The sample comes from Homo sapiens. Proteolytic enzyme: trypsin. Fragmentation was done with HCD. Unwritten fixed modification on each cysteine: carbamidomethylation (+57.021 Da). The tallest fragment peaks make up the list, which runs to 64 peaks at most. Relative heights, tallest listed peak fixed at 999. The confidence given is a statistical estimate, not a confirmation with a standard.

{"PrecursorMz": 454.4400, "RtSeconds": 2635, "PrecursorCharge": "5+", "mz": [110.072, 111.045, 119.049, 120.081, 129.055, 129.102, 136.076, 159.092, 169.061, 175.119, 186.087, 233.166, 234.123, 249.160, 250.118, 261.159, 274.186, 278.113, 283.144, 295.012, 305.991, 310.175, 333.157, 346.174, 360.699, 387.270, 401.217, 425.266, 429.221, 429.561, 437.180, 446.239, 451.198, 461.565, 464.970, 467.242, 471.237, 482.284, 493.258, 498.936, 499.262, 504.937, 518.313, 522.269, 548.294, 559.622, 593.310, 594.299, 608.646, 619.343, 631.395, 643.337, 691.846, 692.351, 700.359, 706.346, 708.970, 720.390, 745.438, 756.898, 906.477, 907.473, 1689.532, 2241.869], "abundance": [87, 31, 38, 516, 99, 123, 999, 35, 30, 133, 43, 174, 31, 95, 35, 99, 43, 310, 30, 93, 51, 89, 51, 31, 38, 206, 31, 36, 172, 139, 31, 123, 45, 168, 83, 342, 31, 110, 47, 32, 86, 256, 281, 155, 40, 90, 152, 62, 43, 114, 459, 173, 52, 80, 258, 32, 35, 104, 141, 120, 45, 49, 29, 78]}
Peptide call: FLANFYINGGKHWTHGHLR
Confidence: 0.99
Formula: C107H150N32O24; Mass error: +6.0 ppm; Share of listed intensity explained: 57%; Protein: Protein STPG3 (STPG3, Q8N7X2); Location: 11-29; Species: Homo sapiens
Peak labels: 175.119 [y1], 425.266 [y3], 482.284 [y4], 619.343 [y5], 310.175 [y5++], 720.390 [y6], 360.699 [y6++], 906.477 [y7], 522.269 [y8++], 643.337 [y11++], 700.359 [y12++], 467.242 [y12+++], 756.898 [y13++], 504.937 [y13+++], 261.159 [b2], 446.239 [b4], 593.310 [b5], 691.846 [y12-NH3++], 233.166 [a2], 186.087 [int(AN)], 333.157 [int(ANF)], 110.072 [H immonium], 120.081 [F immonium], 136.076 [Y immonium], 159.092 [W immonium], 692.351 [y12-NH3++ iso1], 907.473 [y7 iso1]